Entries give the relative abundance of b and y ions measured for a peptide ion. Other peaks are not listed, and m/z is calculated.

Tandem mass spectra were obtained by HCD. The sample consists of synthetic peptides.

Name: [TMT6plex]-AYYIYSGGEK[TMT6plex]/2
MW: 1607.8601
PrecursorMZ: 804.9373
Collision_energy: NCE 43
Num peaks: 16
301.207 100 b1
376.276 29 y1
464.271 99 b2
505.318 6 y2
562.340 9 y3
619.361 18 y4
627.334 74 b3
706.393 21 y5
740.418 23 b4
869.457 17 y6
903.481 6 b5
982.541 6 y7
990.513 3 b6
1047.535 1 b7
1145.604 3 y8
1308.667 1 y9

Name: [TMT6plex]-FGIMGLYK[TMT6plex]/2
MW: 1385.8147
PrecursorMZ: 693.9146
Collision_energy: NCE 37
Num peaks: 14
376.276 82 y1
377.239 58 b1
434.260 92 b2
539.339 88 y2
547.344 100 b3
652.423 25 y3
678.385 59 b4
709.445 94 y4
735.406 68 b5
840.485 97 y5
848.490 65 b6
953.569 17 y6
1010.591 72 y7
1011.553 50 b7

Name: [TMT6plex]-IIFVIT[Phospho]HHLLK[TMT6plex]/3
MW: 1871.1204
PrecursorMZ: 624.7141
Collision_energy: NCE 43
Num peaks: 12
343.254 48 b1
370.255 17 y4²⁺
376.276 74 y1
438.784 2 y5²⁺
456.338 57 b2
489.360 100 y2
602.444 87 y3
603.407 85 b3
702.475 59 b4
739.503 23 y4
815.559 19 b5
876.562 3 y5

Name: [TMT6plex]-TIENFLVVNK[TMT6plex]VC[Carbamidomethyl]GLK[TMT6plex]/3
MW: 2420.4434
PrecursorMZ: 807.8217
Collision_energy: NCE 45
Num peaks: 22
331.218 88 b1
376.276 80 y1
444.302 40 b2
489.360 20 y2
546.381 28 y3
573.345 58 b3
581.873 3 y6²⁺
638.894 6 y7²⁺
687.387 100 b4
706.412 46 y4
794.505 2 y10²⁺
805.480 27 y5
808.992 4 b10²⁺
834.456 87 b5
947.540 64 b6
1046.608 29 b7
1145.677 11 b8
1162.738 5 y6
1259.720 8 b9
1276.781 10 y7
1375.850 5 y8
1474.918 3 y9

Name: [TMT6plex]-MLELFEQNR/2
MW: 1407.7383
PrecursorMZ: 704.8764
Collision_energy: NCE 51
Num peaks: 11
175.119 41 y1
289.162 7 y2
361.211 71 b1
417.220 12 y3
474.295 43 b2
546.263 2 y4
603.337 100 b3
693.331 2 y5
716.421 22 b4
806.416 3 y6
863.490 2 b5

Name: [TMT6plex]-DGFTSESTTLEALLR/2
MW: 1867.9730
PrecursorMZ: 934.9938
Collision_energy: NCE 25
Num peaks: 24
175.119 89 y1
288.203 9 y2
345.197 100 b1
401.287 15 y3
402.219 22 b2
472.324 94 y4
549.287 59 b3
601.367 14 y5
650.335 33 b4
737.367 15 b5
815.499 22 y7
866.409 57 b6
953.441 20 b7
1003.578 57 y9
1054.489 14 b8
1132.621 13 y10
1155.537 23 b9
1219.653 39 y11
1320.701 53 y12
1397.663 71 b11
1467.769 14 y13
1468.700 26 b12
1524.790 69 y14
1581.785 19 b13

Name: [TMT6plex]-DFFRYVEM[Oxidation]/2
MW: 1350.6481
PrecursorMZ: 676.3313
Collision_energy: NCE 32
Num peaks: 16
166.053 16 y1
295.096 8 y2
345.197 37 b1
394.164 3 y3
398.221 33 b4²⁺
479.753 10 b5²⁺
492.266 19 b2
529.287 22 b6²⁺
557.228 2 y4
593.808 100 b7²⁺
639.334 18 b3
713.329 3 y5
795.435 3 b4
860.397 6 y6
1007.466 15 y7
1057.567 3 b6

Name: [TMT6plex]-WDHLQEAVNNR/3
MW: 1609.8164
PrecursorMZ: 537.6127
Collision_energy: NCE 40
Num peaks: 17
175.119 14 y1
289.162 5 y2
334.671 38 b3²⁺
391.213 4 b4²⁺
403.205 11 y3
416.250 6 b1
455.243 8 b5²⁺
502.273 12 y4
519.764 9 b6²⁺
531.276 100 b2
555.282 3 b7²⁺
573.310 30 y5
668.335 53 b3
702.353 29 y6
781.419 6 b4
830.411 27 y7
943.496 5 y8

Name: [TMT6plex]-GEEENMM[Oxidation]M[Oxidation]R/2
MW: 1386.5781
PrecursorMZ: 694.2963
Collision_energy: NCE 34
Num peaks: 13
175.119 95 y1
287.192 24 b1
322.154 14 y2
416.234 71 b2
545.277 63 b3
674.319 100 b4
714.273 21 y5
788.362 88 b5
843.316 10 y6
919.403 76 b6
972.358 12 y7
1066.438 37 b7
1213.474 8 b8

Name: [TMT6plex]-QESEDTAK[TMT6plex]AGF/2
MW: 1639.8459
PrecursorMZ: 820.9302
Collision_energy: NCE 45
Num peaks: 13
166.086 3 y1
358.229 100 b1
487.271 59 b2
574.303 25 b3
651.403 22 y4
674.361 6 b8²⁺
703.346 20 b4
722.440 10 y5
818.373 80 b5
823.488 15 y6
919.421 22 b6
938.514 4 y7
990.458 16 b7

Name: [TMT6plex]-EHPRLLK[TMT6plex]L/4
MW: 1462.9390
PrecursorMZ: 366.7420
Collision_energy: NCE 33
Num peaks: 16
132.102 13 y1
248.639 14 b2²⁺
250.480 10 b4³⁺
288.175 6 b5³⁺
325.869 2 b6³⁺
359.213 69 b1
375.216 37 b4²⁺
431.758 12 b5²⁺
444.955 23 b7³⁺
484.845 100 y6²⁺
488.301 6 b6²⁺
489.360 29 y2
496.272 19 b2
553.374 1 y7²⁺
602.444 4 y3
715.528 5 y4

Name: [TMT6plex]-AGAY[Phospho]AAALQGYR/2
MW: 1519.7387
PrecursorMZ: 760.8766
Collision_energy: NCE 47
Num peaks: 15
175.119 100 y1
301.207 62 b1
338.182 17 y2
358.229 52 b2
395.204 29 y3
429.266 65 b3
523.262 14 y4
636.346 11 y5
672.296 46 b4
707.383 11 y6
743.333 47 b5
778.421 7 y7
814.370 40 b6
849.458 6 y8
885.407 19 b7

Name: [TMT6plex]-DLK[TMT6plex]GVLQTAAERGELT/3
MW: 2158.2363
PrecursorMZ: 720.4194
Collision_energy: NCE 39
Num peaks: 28
120.066 10 y1
233.150 11 y2
345.197 90 b1
408.273 25 b3²⁺
436.784 69 b4²⁺
458.281 19 b2
486.318 100 b5²⁺
542.860 52 b6²⁺
575.315 18 y5
606.889 49 b7²⁺
657.413 27 b8²⁺
692.932 25 b9²⁺
704.357 4 y6
728.450 20 b10²⁺
775.394 9 y7
792.972 10 b11²⁺
815.539 4 b3
846.432 14 y8
851.488 4 y14²⁺
872.561 5 b4
899.533 2 b13²⁺
908.031 14 y15²⁺
947.479 18 y9
964.054 2 b14²⁺
1075.538 13 y10
1188.622 15 y11
1287.690 3 y12
1344.712 10 y13